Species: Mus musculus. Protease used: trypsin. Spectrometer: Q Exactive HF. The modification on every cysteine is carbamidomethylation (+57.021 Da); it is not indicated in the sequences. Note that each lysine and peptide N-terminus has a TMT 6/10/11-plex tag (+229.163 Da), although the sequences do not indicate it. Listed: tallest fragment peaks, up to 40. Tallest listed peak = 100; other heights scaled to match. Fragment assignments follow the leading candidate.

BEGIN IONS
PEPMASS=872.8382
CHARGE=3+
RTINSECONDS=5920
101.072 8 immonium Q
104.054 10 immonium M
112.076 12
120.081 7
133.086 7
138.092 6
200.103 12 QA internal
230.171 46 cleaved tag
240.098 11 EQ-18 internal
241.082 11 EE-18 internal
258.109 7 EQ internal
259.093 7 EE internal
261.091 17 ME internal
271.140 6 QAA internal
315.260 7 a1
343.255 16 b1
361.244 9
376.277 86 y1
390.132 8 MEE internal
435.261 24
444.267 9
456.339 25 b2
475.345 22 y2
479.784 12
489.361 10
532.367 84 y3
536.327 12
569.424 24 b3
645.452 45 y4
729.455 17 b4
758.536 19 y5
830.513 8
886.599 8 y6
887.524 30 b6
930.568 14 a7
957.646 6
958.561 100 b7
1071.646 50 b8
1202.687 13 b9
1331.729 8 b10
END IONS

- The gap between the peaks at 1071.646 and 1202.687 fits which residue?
  Peak-to-peak difference 131.041; matches methionine (M), residue mass 131.040.

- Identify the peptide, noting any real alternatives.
  - ILLCTGAIMEEQAAQLLGVK (prob. 0.99)

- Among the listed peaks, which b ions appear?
  b1, b2, b3, b4, b6, b7, b8, b9 and b10.

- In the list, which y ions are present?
  y1, y2, y3, y4, y5 and y6.